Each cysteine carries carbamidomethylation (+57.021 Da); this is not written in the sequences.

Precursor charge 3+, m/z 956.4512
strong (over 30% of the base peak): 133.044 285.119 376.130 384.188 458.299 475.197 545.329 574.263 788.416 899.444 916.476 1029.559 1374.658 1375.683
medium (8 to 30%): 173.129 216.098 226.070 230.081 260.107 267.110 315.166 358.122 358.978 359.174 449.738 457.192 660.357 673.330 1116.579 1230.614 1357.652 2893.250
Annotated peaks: 133.044: imm. C(cam), 216.098: b2, 260.107: internal-CV, 315.166: internal-NSI, 358.122: b3-H2O, 359.174: internal-CVV, 376.130: b3, 449.738: y9-H2O^2+, 457.192: b4-H2O, 458.299: y4, 475.197: b4, 545.329: y5, 574.263: b5, 660.357: y6, 673.330: b6, 788.416: y8, 899.444: y9-NH3, 916.476: y9, 1029.559: y10, 1116.579: y11, 1357.652: y14-NH3
Likeliest peptide: NTCVVVGYDNEEIGSNSIQGADSPTLK, almost certain, 99%
Modified residues: only the fixed ones; Elemental formula: C119H191N33O47S; Mass error: +0.9 ppm; Share of listed intensity explained: 73%; Precursor neutral mass: 2866.332 Da

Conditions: Protease for the digest: trypsin. Spectra were recorded on Q Exactive HF using HCD fragmentation.